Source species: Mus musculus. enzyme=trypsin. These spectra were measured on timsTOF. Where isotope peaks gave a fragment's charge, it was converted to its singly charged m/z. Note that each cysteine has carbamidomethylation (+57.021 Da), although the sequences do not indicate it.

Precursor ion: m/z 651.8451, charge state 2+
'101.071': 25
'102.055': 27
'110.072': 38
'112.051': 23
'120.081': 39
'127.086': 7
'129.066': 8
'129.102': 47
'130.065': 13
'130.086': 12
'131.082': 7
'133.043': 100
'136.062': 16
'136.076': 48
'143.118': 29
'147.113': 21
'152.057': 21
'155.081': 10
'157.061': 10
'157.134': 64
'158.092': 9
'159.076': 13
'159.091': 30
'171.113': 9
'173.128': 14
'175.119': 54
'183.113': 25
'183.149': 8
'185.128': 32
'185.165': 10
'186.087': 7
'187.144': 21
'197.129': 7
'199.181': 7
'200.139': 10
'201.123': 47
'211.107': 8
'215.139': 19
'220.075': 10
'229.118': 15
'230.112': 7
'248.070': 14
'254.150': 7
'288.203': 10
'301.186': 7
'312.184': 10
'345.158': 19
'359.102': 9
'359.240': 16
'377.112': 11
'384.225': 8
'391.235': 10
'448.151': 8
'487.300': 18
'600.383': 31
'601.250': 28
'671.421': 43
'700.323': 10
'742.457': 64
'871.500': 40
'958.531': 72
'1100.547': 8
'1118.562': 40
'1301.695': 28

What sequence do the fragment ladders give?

The precursor, m/z 651.8451 with charge state 2+, has neutral mass 1301.676 Da.

y series, reading in from the C-terminus, initial value water plus a proton (19.018):
y1 175.119: +156.101 = R
y2 288.203: +113.084 = L/I
y3 359.240: +71.037 = A
y4 487.300: +128.060 = Q
y5 600.383: +113.083 = L/I
y6 671.421: +71.038 = A
y7 742.457: +71.036 = A
y8 871.500: +129.043 = E
y9 958.531: +87.031 = S
y10 1118.562: +160.031 = C(+57.02)
From the final y ion to the whole peptide (MH+): 184.12 = tentatively A + L/I, order unknown

b series from the N-terminal end, starting value H+ (1.007):
b2 185.128: +184.121 = tentatively A + L/I, order unknown
b3 345.158: +160.030 = C(+57.02)

What the steps support is <gap 184.121>CSEAALQALR; they leave the rest open. I and L are not distinguished.

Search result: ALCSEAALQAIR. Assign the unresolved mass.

Gap 184.121 -> AL (184.121)
Whole peptide: calculated 1301.676 Da, measured 1301.676.

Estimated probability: 0.99
Ion assignments: 101.071 -> imm Q; 102.055 -> imm E; 133.043 -> imm C(cam); 157.134 -> a2; 158.092 -> y1-NH3; 175.119 -> y1; 185.128 -> b2; 288.203 -> y2; 345.158 -> b3; 359.102 -> internal CSE-H2O; 359.240 -> y3; 377.112 -> internal CSE; 384.225 -> internal AALQ; 448.151 -> internal CSEA; 487.300 -> y4; 600.383 -> y5; 671.421 -> y6; 742.457 -> y7; 871.500 -> y8; 958.531 -> y9; 1100.547 -> y10-H2O; 1118.562 -> y10